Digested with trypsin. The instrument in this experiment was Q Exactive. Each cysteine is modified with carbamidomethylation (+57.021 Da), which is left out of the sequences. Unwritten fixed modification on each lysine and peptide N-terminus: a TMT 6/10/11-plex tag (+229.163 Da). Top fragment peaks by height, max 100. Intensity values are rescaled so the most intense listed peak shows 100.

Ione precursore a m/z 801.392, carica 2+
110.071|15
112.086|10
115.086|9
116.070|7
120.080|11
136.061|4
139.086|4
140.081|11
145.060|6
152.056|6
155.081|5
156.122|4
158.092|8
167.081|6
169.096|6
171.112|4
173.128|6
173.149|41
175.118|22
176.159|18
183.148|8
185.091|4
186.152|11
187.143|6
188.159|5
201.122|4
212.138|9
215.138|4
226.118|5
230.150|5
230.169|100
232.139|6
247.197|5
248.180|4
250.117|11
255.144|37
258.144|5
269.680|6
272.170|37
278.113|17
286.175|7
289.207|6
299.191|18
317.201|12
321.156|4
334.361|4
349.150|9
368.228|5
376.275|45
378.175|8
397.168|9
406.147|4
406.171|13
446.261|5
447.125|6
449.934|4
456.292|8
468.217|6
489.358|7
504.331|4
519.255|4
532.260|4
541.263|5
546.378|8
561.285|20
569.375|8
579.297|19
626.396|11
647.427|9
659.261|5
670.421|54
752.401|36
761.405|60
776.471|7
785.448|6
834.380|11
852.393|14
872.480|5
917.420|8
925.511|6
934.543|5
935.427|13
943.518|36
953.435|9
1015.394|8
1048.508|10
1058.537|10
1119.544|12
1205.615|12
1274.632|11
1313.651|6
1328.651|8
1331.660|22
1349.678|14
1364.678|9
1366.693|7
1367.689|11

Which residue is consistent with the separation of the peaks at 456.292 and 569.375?
The step is 113.083; leucine or isoleucine (L/I) has residue mass 113.084 and matches it.

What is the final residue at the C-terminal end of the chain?
Arginine, i.e. R.

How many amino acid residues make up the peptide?
It contains 12 residues.

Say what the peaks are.
175.118 y1, 272.170 y2, 456.292 y4, 569.375 y5, 670.421 y6, 785.448 y7, 872.480 y8, 943.518 y9, 1058.537 y10, 1205.615 y11, 397.168 b1, 659.261 b3, 158.092 y1-NH3, 255.144 y2-NH3, 368.228 y3-NH3, 925.511 y9-H2O, 446.261 b2-H3PO4, 561.285 b3-H3PO4, 834.380 b6-H3PO4, 935.427 b7-H3PO4, 1015.394 b7-H2O, 1048.508 b8-H3PO4, 1119.544 b9-H3PO4, 752.401 parent-H3PO4++, 286.175 int TLA, 112.086 imm. R-NH3, 120.080 imm. F, 230.169 whole tag

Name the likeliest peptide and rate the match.
S[+79.9663]FDASDTLALPR, secure

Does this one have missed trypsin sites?
Missed sites: 0.

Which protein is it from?
Migration and invasion-inhibitory protein (MIIP, Q5JXC2), residues 303 to 314.